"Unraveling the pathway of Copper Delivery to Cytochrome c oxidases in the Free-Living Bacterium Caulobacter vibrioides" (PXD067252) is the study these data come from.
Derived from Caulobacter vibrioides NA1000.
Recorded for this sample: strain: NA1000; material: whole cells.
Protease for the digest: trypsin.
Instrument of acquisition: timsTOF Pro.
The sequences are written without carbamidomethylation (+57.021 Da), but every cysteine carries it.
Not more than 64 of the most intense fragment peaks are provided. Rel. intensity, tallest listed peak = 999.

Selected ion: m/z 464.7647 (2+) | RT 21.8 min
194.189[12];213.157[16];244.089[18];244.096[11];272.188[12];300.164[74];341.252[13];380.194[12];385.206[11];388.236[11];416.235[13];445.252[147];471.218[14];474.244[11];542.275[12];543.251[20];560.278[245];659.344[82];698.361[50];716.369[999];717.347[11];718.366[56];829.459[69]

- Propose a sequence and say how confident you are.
  VIGVN[+0.9840]GAAAR (almost certain)

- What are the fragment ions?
  388.24 (y4) | 445.25 (y5) | 560.28 (y6) | 659.34 (y7) | 716.37 (y8) | 829.46 (y9) | 213.16 (b2) | 300.16 (y3-17) | 543.25 (y6-17) | 385.21 (internal IGVN[+0.9840])

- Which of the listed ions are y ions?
  y4, y5, y6, y7, y8 and y9.